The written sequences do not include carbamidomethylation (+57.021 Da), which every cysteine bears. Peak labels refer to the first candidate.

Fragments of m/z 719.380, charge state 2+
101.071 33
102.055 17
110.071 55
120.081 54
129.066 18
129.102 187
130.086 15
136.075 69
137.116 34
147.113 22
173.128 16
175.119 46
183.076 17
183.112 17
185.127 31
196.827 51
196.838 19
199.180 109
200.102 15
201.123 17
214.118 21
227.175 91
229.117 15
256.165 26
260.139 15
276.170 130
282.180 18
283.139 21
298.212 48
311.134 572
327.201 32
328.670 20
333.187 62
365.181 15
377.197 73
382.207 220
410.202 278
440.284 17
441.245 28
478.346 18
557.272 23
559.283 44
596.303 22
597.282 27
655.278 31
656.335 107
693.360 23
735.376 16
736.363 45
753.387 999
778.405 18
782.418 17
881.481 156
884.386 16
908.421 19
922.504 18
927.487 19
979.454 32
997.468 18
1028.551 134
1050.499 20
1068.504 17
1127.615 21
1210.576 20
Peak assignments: 175.12 -> y1, 333.19 -> y3, 559.28 -> y5, 656.34 -> y6, 328.67 -> y6++, 753.39 -> y7, 377.20 -> y7++, 881.48 -> y8, 441.25 -> y8++, 1028.55 -> y9, 1127.62 -> y10, 183.08 -> b2, 311.13 -> b3, 410.20 -> b4, 557.27 -> b5, 782.42 -> b7, 735.38 -> y7-H2O, 736.36 -> y7-NH3, 283.14 -> a3, 382.21 -> a4, 200.10 -> internal-AQ, 276.17 -> internal-FK, 101.07 -> imm(Q), 102.06 -> imm(E), 120.08 -> imm(F)
Best hit: [-17.0265]-QAQVFKPPPEGTR (probable)
Modifications: cyclisation to pyroglutamate on the N-terminus
Elemental formula: C65H100N18O19
Calculated monoisotopic mass: 1436.7412 Da
Share of listed intensity explained: 71%
Bonds covered: 9 of 12
From protein: Probable ATP-dependent RNA helicase DHX37 (DHX37, Q8IY37)
Protein positions: 602-614

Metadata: The specimen is from Homo sapiens. Sample details: strain: HEK293; material: cells; extract: total proteome; method: SILAC labelling; fraction: 03. The proteins underwent trypsin digestion. MS2 fragmentation method: HCD.